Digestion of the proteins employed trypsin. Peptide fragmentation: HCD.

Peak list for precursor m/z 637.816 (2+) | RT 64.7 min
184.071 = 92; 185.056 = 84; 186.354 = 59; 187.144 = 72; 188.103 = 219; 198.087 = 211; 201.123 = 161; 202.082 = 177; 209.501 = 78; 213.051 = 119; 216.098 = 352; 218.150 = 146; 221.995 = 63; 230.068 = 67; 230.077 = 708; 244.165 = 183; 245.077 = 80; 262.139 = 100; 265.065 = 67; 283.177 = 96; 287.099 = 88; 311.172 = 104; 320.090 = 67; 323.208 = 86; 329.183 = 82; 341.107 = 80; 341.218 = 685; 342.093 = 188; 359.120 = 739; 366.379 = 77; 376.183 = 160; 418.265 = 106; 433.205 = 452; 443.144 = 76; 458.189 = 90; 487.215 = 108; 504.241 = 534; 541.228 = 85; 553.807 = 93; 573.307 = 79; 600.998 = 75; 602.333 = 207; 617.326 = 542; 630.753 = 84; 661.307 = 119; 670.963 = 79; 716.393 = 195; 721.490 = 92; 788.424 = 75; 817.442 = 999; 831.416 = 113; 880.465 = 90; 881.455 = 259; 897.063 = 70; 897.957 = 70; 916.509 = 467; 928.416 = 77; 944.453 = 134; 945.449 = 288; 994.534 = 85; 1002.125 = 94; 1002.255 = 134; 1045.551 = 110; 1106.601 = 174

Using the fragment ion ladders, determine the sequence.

In neutral form, the 2+ precursor at m/z 637.816 has a mass of 1273.617 Da.

y series, C-terminal residue first, counted from water plus a proton (19.018):
y2 262.139: +243.121 = a mass that would fit D + K, or R + S
y3 376.183: +114.044 = N
y4 433.205: +57.022 = G
y5 504.241: +71.036 = A
y6 617.326: +113.085 = L/I
y7 716.393: +99.067 = V
y8 817.442: +101.049 = T
y9 916.509: +99.067 = V
y10 1045.551: +129.042 = E
Last y -> MH+ (whole peptide): 229.07 = a mass that would fit D + N

The b series is read from the N-terminus and starts from a proton (1.007):
b2 230.077: +229.070 = a mass that would fit D + N
b3 359.120: +129.043 = E
b4 458.189: +99.069 = V

These singly charged ions give only part of the sequence: [gap 229.070]EVTVLAGN[gap 243.121]. Any L could be I.

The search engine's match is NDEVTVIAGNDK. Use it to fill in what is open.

229.070: ND, 229.070 by calculation
243.121: DK, 243.122 by calculation
Total: 1273.615 Da calculated, 1273.617 Da from the precursor.

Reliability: confident
Ions assigned: VT internal = 201.12, a2 = 202.08, b2-NH3 = 213.05, b2 = 230.08, DE internal = 245.08, y2 = 262.14, GND internal = 287.10, b3-H2O = 341.11, VIAG internal = 341.22, b3-NH3 = 342.09, b3 = 359.12, y3 = 376.18, y4 = 433.21, b4 = 458.19, y5-NH3 = 487.22, y5 = 504.24, b5-H2O = 541.23, y6 = 617.33, y7 = 716.39, y8 = 817.44, y9 = 916.51, y10 = 1045.55